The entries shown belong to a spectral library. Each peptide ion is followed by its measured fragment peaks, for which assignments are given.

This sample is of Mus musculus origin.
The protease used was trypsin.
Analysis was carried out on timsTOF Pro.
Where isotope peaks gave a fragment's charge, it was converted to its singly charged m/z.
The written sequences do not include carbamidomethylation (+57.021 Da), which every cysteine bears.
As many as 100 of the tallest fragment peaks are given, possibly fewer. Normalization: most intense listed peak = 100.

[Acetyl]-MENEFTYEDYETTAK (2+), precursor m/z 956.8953
- [226.0811, 6] (internal EN-18)
- [244.0899, 15] (internal EN)
- [245.0765, 1] (internal ED)
- [277.1149, 2] (internal EF)
- [303.0970, 11] (b2)
- [310.1045, 4]
- [319.1985, 4] (y3)
- [332.1620, 2]
- [338.1010, 11]
- [346.1363, 5]
- [355.1273, 5]
- [356.1078, 9]
- [360.1531, 4]
- [373.1327, 25] (internal ENE)
- [389.1467, 6] (a3)
- [391.1588, 8] (internal NEF)
- [408.1367, 7] (internal YED)
- [417.1420, 34] (b3)
- [420.2428, 21] (y4)
- [439.1566, 8]
- [457.1715, 6]
- [458.1632, 2]
- [459.1705, 2]
- [475.1829, 26]
- [491.1714, 2]
- [503.1640, 3]
- [510.1913, 3]
- [518.1891, 3] (a4)
- [520.2014, 6] (internal ENEF)
- [523.2115, 5]
- [529.1561, 8] (b4-17)
- [546.1834, 100] (b4)
- [549.2837, 12] (y5)
- [585.2324, 5]
- [586.2116, 9]
- [603.2350, 8]
- [604.2261, 8]
- [605.2444, 2]
- [620.2165, 2]
- [621.2502, 3]
- [648.2250, 8]
- [656.2596, 5]
- [665.2462, 3]
- [672.2438, 2]
- [676.2361, 3] (b5-17)
- [693.2513, 18] (b5)
- [703.2462, 3]
- [712.3488, 30] (y6)
- [721.2752, 3]
- [721.8063, 4]
- [743.2339, 5]
- [749.2733, 11]
- [759.2664, 7]
- [766.2993, 6]
- [776.2913, 9] (b6-18)
- [777.2906, 13]
- [778.2817, 4]
- [794.3034, 6] (b6)
- [795.2997, 6]
- [827.3768, 49] (y7)
- [853.3423, 4]
- [867.3274, 2]
- [882.3629, 2]
- [885.3492, 2]
- [894.3364, 2]
- [902.3389, 2]
- [911.3597, 2]
- [926.9961, 2]
- [938.4078, 13] (y8-18)
- [939.3597, 4] (b7-18)
- [940.3575, 10]
- [959.4776, 7]
- [967.3646, 2]
- [1003.3834, 3]
- [1011.3747, 1]
- [1056.4019, 1]
- [1072.2198, 2]
- [1076.6207, 2]
- [1083.4611, 2]
- [1091.5186, 2]
- [1100.5181, 2]
- [1100.9174, 1]
- [1101.4700, 2] (y9-18)
- [1102.4915, 3]
- [1119.4822, 86] (y9)
- [1203.5140, 8] (y10-17)
- [1213.6165, 1]
- [1220.5317, 89] (y10)
- [1332.5992, 2]
- [1349.5728, 2]
- [1349.5868, 2] (y11-18)
- [1350.6134, 4]
- [1367.5980, 49] (y11)
- [1496.6426, 2] (y12)
- [1498.6559, 2]
- [1592.6663, 5] (y13-18)
- [1610.6699, 1] (y13)
- [1724.7100, 4]
- [1895.7570, 19]
- [1912.9626, 5]
Posterior probability: 99%

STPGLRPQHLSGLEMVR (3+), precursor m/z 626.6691
- [405.2285, 1] (y3)
- [436.7658, 1]
- [444.2505, 2]
- [473.7594, 1]
- [484.7724, 1]
- [499.7199, 1]
- [534.2623, 2] (y4)
- [544.2968, 1] (b10^2+)
- [569.3231, 1]
- [588.3018, 2]
- [620.6633, 3] (precursor-18^3+)
- [621.0102, 1]
- [621.3803, 2]
- [633.8299, 1] (y11^2+)
- [641.3788, 1]
- [649.3712, 2] (internal PGLRPQ)
- [661.3593, 1]
- [704.3743, 5] (y6)
- [708.8728, 1]
- [771.4344, 1]
- [786.4343, 5]
- [791.4050, 18] (y7)
- [808.4202, 2]
- [808.9351, 2]
- [868.4754, 2]
- [868.4881, 4]
- [895.4262, 1]
- [899.5146, 3]
- [904.4890, 4] (y8)
- [1009.5067, 2]
- [1193.3119, 3]
- [1217.6475, 1]
- [1285.7007, 4]
- [1517.8210, 1] (y13-18)
- [1574.8619, 2] (y14-18)
- [1592.8708, 11] (y14)
- [1615.8268, 2]
- [1671.8845, 4] (y15-18)
- [1689.9191, 100] (y15)
- [1792.9784, 2]
- [1799.9515, 1]
- [1876.8149, 1]
- [1877.9913, 11] (precursor)
Posterior probability: 99%